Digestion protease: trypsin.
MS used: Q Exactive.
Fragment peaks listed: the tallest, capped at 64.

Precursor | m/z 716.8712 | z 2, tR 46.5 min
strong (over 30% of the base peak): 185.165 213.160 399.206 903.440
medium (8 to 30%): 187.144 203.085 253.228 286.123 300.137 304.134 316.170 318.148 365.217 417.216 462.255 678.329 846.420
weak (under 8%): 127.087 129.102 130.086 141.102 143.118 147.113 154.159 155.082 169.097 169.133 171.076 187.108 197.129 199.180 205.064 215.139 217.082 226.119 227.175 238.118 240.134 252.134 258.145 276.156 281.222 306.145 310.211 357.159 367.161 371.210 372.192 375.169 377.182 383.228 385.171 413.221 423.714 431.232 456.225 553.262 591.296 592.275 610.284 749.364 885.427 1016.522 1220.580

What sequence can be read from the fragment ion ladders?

The neutral mass calculated from the precursor m/z 716.8712 and charge 2+ is 1431.728 Da.

From a start of water plus a proton (19.018), the y ions read from the C-terminal end:
y1 147.113: +128.095 = K
y2 276.156: +129.043 = E
y(n) 462.255: +186.099 = tentatively W, or S + V, order unknown
y(n) 591.296: +129.041 = E
y(n) 678.329: +87.033 = S
y(n) 749.364: +71.035 = A
y(n) 846.420: +97.056 = P
y(n) 903.440: +57.020 = G
y(n) 1016.522: +113.082 = L/I
y(n) 1220.580: +204.058 = tentatively C + T, or G + M(+15.99), order unknown
Delta mass, final y ion to intact peptide (MH+): 212.16 = tentatively L/I + V, order unknown

With a proton (1.007) as the starting point, the b ladder from the N-terminus reads:
b2 213.160: +212.153 = tentatively L/I + V, order unknown
b3 316.170: +103.010 = C
b4 417.216: +101.046 = T

These singly charged ions give only part of the sequence: [gap 212.153]CTLGPASE[gap 186.099]EK. Each L may be isoleucine.

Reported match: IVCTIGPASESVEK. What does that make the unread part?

IV weighs 212.152, for the gap of 212.153.
SV weighs 186.100, for the gap of 186.099.
The whole peptide comes to 1431.728 Da, against 1431.728 measured.

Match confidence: 0.99
Interpreted peaks:
* 127.09 = internal-GP-CO
* 129.10 = y1-H2O
* 130.09 = y1-NH3
* 141.10 = internal-PA-CO
* 147.11 = y1
* 155.08 = internal-GP
* 169.10 = internal-PA
* 185.17 = a2
* 187.11 = internal-SV
* 187.14 = internal-TI-CO
* 197.13 = internal-TI-H2O
* 203.09 = internal-VC
* 205.06 = internal-CT
* 213.16 = b2
* 215.14 = internal-TI
* 217.08 = internal-SE
* 226.12 = internal-GPA
* 258.15 = y2-H2O
* 276.16 = y2
* 286.12 = internal-VCT-H2O
* 300.14 = internal-CTI-H2O
* 304.13 = internal-VCT
* 316.17 = b3
* 318.15 = internal-CTI
* 375.17 = internal-CTIG
* 385.17 = internal-PASE
* 399.21 = b4-H2O
* 417.22 = b4
* 423.71 = y8 2+
* 462.26 = y4
* 591.30 = y5
* 678.33 = y6
* 749.36 = y7
* 846.42 = y8
* 885.43 = y9-H2O
* 903.44 = y9
* 1016.52 = y10
* 1220.58 = y12